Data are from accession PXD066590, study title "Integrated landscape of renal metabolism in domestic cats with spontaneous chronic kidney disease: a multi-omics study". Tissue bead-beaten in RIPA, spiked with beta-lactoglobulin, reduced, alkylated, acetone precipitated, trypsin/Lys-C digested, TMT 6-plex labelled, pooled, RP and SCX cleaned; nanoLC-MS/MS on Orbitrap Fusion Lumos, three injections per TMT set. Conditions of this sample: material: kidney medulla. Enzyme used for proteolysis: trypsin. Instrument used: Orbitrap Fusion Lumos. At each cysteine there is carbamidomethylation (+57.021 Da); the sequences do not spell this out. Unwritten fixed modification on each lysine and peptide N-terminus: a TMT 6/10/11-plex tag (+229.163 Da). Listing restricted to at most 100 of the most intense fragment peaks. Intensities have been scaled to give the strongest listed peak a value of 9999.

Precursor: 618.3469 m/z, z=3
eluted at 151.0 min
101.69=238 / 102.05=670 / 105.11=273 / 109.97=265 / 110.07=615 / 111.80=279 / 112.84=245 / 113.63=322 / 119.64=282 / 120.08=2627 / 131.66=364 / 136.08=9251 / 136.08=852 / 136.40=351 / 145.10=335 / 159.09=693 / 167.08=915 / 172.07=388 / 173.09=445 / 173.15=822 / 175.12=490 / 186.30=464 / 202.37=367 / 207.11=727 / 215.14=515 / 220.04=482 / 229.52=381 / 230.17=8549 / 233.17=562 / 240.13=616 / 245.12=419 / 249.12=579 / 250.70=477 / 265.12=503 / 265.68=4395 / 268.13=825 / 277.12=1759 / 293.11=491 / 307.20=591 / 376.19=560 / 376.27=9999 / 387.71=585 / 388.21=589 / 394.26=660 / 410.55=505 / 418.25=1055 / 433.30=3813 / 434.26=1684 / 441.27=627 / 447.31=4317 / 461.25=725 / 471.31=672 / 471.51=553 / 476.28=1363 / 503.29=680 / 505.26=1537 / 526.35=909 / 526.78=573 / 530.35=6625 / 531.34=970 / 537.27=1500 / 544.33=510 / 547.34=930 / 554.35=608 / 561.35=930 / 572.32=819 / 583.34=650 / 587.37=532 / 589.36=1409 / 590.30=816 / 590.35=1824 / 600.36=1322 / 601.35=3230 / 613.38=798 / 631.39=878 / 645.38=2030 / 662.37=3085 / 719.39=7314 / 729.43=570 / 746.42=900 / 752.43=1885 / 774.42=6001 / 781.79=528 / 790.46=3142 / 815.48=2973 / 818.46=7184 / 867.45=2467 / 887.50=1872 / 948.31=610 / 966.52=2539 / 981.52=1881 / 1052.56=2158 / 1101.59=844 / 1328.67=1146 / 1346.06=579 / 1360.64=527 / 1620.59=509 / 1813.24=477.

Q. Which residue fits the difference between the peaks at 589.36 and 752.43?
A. The peaks are 163.07 apart, matching tyrosine (Y) with residue mass 163.06.

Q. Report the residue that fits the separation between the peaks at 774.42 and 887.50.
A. The spacing comes out at 113.08. That corresponds to leucine or isoleucine (L/I), residue mass 113.08.

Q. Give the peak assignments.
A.
102.05	Imm-E
136.08	Imm-Y
175.12	y1
230.17	cleaved tag
245.12	y2-NH3
418.25	b2
476.28	y4
531.34	b3
589.36	y5
645.38	b4
746.42	a5
752.43	y6
774.42	b5
867.45	y7
887.50	b6
966.52	y8
1101.59	b8

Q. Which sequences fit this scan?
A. STLNELVDYITISR (prob. 99%)

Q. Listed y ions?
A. y1, y4, y5, y6, y7 and y8.

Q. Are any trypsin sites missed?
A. Zero.

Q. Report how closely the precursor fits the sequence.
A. The expected m/z is 618.3454, making the error +2.4 ppm.

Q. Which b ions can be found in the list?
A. b2, b3, b4, b5, b6 and b8.